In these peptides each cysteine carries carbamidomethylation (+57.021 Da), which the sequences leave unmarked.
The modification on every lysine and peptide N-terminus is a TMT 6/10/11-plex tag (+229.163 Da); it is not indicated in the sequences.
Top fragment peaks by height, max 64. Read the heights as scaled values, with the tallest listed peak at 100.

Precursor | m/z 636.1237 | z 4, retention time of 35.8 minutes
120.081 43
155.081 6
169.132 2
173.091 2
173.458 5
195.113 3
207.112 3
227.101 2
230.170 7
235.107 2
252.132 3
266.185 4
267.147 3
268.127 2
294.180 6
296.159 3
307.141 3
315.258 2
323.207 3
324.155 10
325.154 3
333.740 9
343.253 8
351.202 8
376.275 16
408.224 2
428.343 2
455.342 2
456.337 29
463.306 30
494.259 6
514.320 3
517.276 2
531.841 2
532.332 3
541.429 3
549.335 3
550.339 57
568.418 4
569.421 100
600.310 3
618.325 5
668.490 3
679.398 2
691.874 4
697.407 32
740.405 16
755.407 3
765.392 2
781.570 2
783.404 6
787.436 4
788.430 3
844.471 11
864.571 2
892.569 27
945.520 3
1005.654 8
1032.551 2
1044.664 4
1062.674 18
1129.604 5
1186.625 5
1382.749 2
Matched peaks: y1 +K (376.275), y2 +S (463.306), y3 +S (550.339), y4 +F (697.407), y5 +F (844.471), y6 +T (945.520), y7 +S (1032.551), y8 +P (1129.604), y9 +G (1186.625), y11 +PV (1382.749), y11²⁺ (691.874), y12²⁺ +P (740.405), b1 +I (343.253), b2 +I (456.337), b3 +I (569.421), b6 +PPE (892.569), b7 +L (1005.654), b8 +G (1062.674), y3-H2O (532.332), y4-H2O (679.398), b8-H2O (1044.664), a1 (315.258), a2 (428.343), a3 (541.429), a6 (864.571), int GP (155.081), int PP (195.113), int FS-CO (207.112), int PE (227.101), int FS (235.107), int GPP (252.132), int PPV (294.180), int PPE (324.155), int GPPV (351.202), int PPELG (494.259), Imm-F (120.081), whole tag (230.170)
Best candidate: IIIPPELGPPVGPSTFFSSK (prob. 99%)
Mods: only the fixed ones | Calculated monoisotopic mass: 2540.4660 Da | Precursor error: -0.1 ppm | Explained intensity: 85% | Bond coverage: 16 of 19 | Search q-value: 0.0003

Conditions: In terms of species, the sample is from Arabidopsis thaliana. Liquid nitrogen grinding, urea lysis, TCA precipitation, trypsin digestion, TMT 6-plex labelling, high pH RP-HPLC into 18 fractions, nanoLC-MS/MS on Q Exactive with EASY-nLC 1000. The sample: material: seedling. The proteins underwent trypsin digestion. Instrument = Q Exactive; fragmentation = HCD.